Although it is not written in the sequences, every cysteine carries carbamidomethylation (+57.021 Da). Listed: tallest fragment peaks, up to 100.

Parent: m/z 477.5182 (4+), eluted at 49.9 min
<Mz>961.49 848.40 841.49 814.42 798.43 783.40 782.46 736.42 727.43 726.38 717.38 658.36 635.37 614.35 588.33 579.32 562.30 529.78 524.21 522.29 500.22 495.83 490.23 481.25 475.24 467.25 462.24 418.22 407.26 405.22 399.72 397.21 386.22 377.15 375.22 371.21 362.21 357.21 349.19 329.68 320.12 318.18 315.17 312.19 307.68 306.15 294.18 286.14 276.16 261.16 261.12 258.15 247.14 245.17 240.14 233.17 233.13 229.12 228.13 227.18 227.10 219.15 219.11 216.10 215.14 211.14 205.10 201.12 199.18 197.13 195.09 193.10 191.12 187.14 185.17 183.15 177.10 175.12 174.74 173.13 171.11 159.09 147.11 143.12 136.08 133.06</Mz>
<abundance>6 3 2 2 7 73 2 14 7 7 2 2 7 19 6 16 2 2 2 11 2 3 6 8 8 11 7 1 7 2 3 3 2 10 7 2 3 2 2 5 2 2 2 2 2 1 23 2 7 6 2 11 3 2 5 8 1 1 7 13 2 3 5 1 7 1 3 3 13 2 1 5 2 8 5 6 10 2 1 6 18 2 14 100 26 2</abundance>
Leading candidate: KHSQFIGYPITLFVEK
Estimated confidence: 99%
Also possible: none found
Modifications: none | Elemental formula: C92H139N21O23 | Precursor error: +4.4 ppm | Backbone bonds with an ion: 12 of 15 | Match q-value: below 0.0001 | From protein: Heat shock protein HSP 90-alpha (Hsp90aa1, P07901) | Protein's organism: Mus musculus | Measured neutral mass: 1906.044 Da
Peaks accounted for: [(147.11, "y1+"), (276.16, "y2+"), (375.22, "y3+"), (522.29, "y4+"), (635.37, "y5+"), (736.42, "y6+"), (177.10, "b3++"), (481.25, "b4+"), (371.21, "b6++"), (798.43, "b7+"), (399.72, "b7++"), (961.49, "b8+"), (529.78, "b9++"), (258.15, "y2-H2O+"), (357.21, "y3-H2O+"), (306.15, "b5-NH3++"), (294.18, "int. PIT-H2O"), (312.19, "int. PIT"), (318.18, "int. FIG"), (362.21, "int. TLF"), (500.22, "int. HSQF"), (136.08, "immonium Y")]

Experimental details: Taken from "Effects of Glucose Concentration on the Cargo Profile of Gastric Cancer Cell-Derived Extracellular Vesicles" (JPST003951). Origin (species): Mus musculus. Conditions of this sample: strain: GAN-KP gastric cancer cells; material: extracellular vesicles from conditioned medium. For digestion, trypsin was used. The experiment used Q Exactive as its mass spectrometer.